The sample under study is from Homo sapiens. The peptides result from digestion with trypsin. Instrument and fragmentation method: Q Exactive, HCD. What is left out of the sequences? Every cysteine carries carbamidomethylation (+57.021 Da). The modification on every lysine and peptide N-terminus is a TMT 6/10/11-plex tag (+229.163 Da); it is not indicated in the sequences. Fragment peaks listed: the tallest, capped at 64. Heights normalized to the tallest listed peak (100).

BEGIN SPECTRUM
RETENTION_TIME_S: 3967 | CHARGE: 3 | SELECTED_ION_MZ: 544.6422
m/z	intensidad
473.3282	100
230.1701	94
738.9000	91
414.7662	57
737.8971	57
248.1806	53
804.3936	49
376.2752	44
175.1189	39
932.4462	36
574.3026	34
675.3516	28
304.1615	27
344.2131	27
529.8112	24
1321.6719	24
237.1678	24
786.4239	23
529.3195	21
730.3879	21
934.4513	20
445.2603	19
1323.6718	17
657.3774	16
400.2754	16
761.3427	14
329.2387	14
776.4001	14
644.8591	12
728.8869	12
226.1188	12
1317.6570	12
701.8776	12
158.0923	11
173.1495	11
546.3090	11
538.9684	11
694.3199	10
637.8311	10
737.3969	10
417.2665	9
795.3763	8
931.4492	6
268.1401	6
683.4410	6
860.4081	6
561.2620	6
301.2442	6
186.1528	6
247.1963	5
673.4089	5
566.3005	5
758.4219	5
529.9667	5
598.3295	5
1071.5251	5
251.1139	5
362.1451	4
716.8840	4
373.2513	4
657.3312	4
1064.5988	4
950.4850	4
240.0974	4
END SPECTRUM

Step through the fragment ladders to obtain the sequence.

A neutral mass of 1630.905 Da follows from the precursor at m/z 544.6422 with charge 3+.

From the N-terminus, the b series, with one proton (1.007) as its origin:
b1 344.2131: +343.2058 = N with the terminal +229.16
b2 445.2603: +101.0472 = T
b3 574.3026: +129.0423 = E
b4 675.3516: +101.0490 = T
b5 804.3936: +129.0420 = E
b6 932.4462: +128.0526 = Q
Remaining mass between the last b ion and MH+ - H2O: 681.46 = an open gap

Sequence with mass gaps: NTETEQ<gap 681.46>.

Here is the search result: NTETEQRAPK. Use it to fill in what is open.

681.46: RAPK(+229.16), 681.449 by calculation
Calculated mass 1630.904 Da; observed 1630.905 Da.

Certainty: 0.99
Explained peaks: 376.2752 -> y1 | 473.3282 -> y2 | 237.1678 -> y2^2 | 414.7662 -> y5^2 | 529.8112 -> y7^2 | 644.8591 -> y9^2 | 344.2131 -> b1 | 445.2603 -> b2 | 574.3026 -> b3 | 675.3516 -> b4 | 804.3936 -> b5 | 932.4462 -> b6 | 683.4410 -> y4-NH3 | 1071.5251 -> b7-NH3 | 417.2665 -> a2 | 546.3090 -> a3 | 776.4001 -> a5 | 538.9684 -> p-NH3^3 | 230.1701 -> whole tag